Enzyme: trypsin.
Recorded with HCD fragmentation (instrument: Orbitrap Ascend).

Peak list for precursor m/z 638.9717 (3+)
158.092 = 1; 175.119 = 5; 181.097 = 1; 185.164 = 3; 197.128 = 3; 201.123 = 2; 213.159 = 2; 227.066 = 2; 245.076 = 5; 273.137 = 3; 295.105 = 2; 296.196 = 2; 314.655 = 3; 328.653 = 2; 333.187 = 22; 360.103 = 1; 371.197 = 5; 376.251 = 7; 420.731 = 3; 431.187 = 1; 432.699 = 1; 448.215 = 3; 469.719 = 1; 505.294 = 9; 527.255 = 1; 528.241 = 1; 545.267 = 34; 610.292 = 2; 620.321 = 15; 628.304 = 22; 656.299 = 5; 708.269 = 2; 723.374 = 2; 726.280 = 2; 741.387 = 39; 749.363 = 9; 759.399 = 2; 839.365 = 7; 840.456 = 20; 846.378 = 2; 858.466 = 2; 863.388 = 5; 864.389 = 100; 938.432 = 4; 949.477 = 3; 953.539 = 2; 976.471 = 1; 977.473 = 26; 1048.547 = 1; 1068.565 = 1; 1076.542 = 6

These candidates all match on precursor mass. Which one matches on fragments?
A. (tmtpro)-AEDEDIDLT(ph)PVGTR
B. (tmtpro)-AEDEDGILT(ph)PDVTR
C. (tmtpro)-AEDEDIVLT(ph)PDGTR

Answer C: (tmtpro)-AEDEDIVLT(ph)PDGTR. Series b and y, matched ions: 10 for A, 6 for B and 16 for C.

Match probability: 99%
Fragment ions: y1-NH3 158.092, y1 175.119, int. IV-CO 185.164, int. IV 213.159, int. ED-H2O 227.066, int. ED 245.076, y5 2+ 273.137, int. LT(ph) 295.105, y6-H3PO4 2+ 314.655, y3 333.187, int. DED 360.103, y7-H3PO4 2+ 371.197, b1 376.251, y8-H3PO4 2+ 420.731, y4-NH3 431.187, y4 448.215, y8 2+ 469.719, b2 505.294, y5-H2O 527.255, y5-NH3 528.241, y5 545.267, b3 620.321, y6-H3PO4 628.304, y6-H2O 708.269, y6 726.280, y7-H3PO4 741.387, b4 749.363, y7 839.365, y8-H3PO4 840.456, b5-H2O 846.378, b5 864.389, y8 938.432, a6 949.477, y9-H3PO4 953.539, b6 977.473, a7 1048.547, y10-H3PO4 1068.565, b7 1076.542